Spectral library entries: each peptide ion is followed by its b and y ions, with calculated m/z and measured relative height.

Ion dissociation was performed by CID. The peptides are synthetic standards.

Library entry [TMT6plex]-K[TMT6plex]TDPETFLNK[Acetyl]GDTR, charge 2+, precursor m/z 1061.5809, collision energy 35
- 587.428 [6] <b(1)>
- 688.476 [3] <b(2)>
- 732.363 [2] <y(6)>
- 803.503 [100] <b(3)>
- 837.977 [2] <b(10)(2+)>
- 845.448 [2] <y(7)>
- 866.488 [3] <b(11)(2+)>
- 924.001 [1] <b(12)(2+)>
- 974.525 [2] <b(13)(2+)>
- 992.516 [1] <y(8)>
- 1029.598 [9] <b(5)>
- 1093.564 [6] <y(9)>
- 1277.714 [1] <b(7)>
- 1319.659 [77] <y(11)>
- 1390.798 [2] <b(8)>
- 1434.686 [2] <y(12)>
- 1535.734 [3] <y(13)>
- 1846.995 [15] <b(12)>

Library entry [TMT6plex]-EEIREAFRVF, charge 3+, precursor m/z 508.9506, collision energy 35
- 166.086 [2] <y(1)>
- 265.155 [1] <y(2)>
- 359.213 [9] <b(1)>
- 379.224 [10] <b(4)(2+)>
- 421.256 [23] <y(3)>
- 443.745 [4] <b(5)(2+)>
- 462.756 [2] <y(7)(2+)>
- 479.264 [3] <b(6)(2+)>
- 488.255 [82] <b(2)>
- 519.298 [100] <y(8)(2+)>
- 552.798 [4] <b(7)(2+)>
- 568.324 [5] <y(4)>
- 583.819 [4] <y(9)(2+)>
- 601.339 [5] <b(3)>
- 630.849 [1] <b(8)(2+)>
- 639.361 [9] <y(5)>
- 768.404 [11] <y(6)>

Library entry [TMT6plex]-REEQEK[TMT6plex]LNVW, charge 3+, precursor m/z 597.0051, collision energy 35
- 205.097 [11] <y(1)>
- 258.161 [11] <b(2)(2+)>
- 304.166 [7] <y(2)>
- 322.682 [29] <b(3)(2+)>
- 386.271 [11] <b(1)>
- 451.232 [25] <b(5)(2+)>
- 509.300 [4] <y(6)(2+)>
- 515.314 [4] <b(2)>
- 629.861 [18] <b(6)(2+)>
- 644.357 [7] <b(3)>
- 686.403 [18] <b(7)(2+)>
- 702.372 [4] <y(9)(2+)>
- 743.425 [100] <b(8)(2+)>
- 772.415 [4] <b(4)>
- 792.959 [32] <b(9)(2+)>
- 888.550 [11] <y(5)>
- 901.458 [7] <b(5)>
- 1145.652 [7] <y(7)>

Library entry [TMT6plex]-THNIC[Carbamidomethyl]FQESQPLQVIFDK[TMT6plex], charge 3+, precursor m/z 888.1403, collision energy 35
- 291.664 [1] <b(3)(2+)>
- 348.206 [2] <b(4)(2+)>
- 376.276 [16] <y(1)>
- 428.221 [2] <b(5)(2+)>
- 468.277 [2] <b(2)>
- 489.795 [1] <y(6)(2+)>
- 491.303 [14] <y(2)>
- 501.755 [2] <b(6)(2+)>
- 565.784 [16] <b(7)(2+)>
- 582.320 [3] <b(3)>
- 594.863 [26] <y(8)(2+)>
- 630.306 [24] <b(8)(2+)>
- 638.371 [54] <y(3)>
- 658.892 [2] <y(9)(2+)>
- 673.822 [16] <b(9)(2+)>
- 695.404 [13] <b(4)>
- 737.851 [60] <b(10)(2+)>
- 751.455 [69] <y(4)>
- 766.930 [1] <y(11)(2+)>
- 786.377 [9] <b(11)(2+)>
- 830.959 [2] <y(12)(2+)>
- 842.919 [25] <b(12)(2+)>
- 850.524 [34] <y(5)>
- 855.434 [6] <b(5)>
- 906.949 [39] <b(13)(2+)>
- 956.483 [100] <b(14)(2+)>
- 978.582 [16] <y(6)>
- 984.509 [2] <y(14)(2+)>
- 1002.503 [8] <b(6)>
- 1013.025 [56] <b(15)(2+)>
- 1086.559 [18] <b(16)(2+)>
- 1091.666 [4] <y(7)>
- 1130.561 [6] <b(7)>
- 1144.073 [15] <b(17)(2+)>
- 1188.719 [60] <y(8)>
- 1259.604 [7] <b(8)>
- 1316.778 [3] <y(9)>
- 1346.636 [4] <b(9)>
- 1403.810 [3] <y(10)>
- 1474.695 [28] <b(10)>
- 1684.831 [1] <b(12)>